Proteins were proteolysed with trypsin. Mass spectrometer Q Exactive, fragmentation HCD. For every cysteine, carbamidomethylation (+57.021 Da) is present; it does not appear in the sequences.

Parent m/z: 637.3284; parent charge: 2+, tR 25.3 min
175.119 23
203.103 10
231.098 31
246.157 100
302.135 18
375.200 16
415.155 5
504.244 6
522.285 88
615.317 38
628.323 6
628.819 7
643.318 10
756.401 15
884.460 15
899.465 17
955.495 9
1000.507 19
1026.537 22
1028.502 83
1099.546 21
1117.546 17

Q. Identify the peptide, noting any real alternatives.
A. TEAAQIREEAR (99%)

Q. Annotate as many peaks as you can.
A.
y1 175.12
a2 203.10
b2 231.10
y2 246.16
b3 302.14
y3 375.20
y4 504.24
y9++ 522.29
precursor-H2O++ 628.32
precursor-NH3++ 628.82
y5-NH3 643.32
y6-NH3 756.40
y7-NH3 884.46
b8 899.47
y8-NH3 955.50
a9 1000.51
y9-NH3 1026.54
b9 1028.50
b10 1099.55

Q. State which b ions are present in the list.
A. b2, b3, b8, b9 and b10.